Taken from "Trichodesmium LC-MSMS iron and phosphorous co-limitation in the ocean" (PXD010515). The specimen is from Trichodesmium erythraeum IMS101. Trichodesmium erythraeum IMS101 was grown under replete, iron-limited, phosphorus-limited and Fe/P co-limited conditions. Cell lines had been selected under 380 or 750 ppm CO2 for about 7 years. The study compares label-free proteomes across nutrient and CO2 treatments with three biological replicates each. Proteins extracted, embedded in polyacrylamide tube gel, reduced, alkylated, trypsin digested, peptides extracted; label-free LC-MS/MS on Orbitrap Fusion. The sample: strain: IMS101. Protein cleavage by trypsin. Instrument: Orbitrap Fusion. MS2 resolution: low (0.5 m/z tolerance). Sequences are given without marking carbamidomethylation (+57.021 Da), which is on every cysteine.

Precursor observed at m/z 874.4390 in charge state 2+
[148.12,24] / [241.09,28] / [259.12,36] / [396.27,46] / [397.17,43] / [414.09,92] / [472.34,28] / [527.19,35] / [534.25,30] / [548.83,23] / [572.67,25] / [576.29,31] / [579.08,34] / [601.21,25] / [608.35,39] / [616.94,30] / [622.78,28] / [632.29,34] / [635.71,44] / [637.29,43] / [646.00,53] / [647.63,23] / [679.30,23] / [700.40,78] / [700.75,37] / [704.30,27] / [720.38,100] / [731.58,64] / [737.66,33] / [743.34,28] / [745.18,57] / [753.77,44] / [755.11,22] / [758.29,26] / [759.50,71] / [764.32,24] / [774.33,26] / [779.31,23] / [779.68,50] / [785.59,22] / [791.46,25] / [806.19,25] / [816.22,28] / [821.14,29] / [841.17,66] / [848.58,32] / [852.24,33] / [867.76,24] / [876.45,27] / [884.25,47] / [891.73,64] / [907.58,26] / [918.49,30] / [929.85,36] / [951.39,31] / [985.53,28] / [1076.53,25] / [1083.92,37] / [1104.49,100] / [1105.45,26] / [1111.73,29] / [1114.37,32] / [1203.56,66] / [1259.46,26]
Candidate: DNTTIVADGGTAEEVKK
Match probability: 90%
Other contenders: none
Calculated mass: 1746.8636 Da | Share of listed intensity explained: 16% | Bonds covered: 4 of 16 | Protein match: Chaperonin GroEL 1 (groEL1, Q119S1) | Location: 326-342 | Species: Trichodesmium erythraeum | Measured neutral mass: 1746.863 Da | Order not shown by the fragments: D1-I5, A7-D8, G9-A12, E13-K17
Identified fragments: b4-18 414.09, b5-18 527.19, y5 632.29, y9 918.49, y11 1104.49, y11 isotope 1105.45, y12 1203.56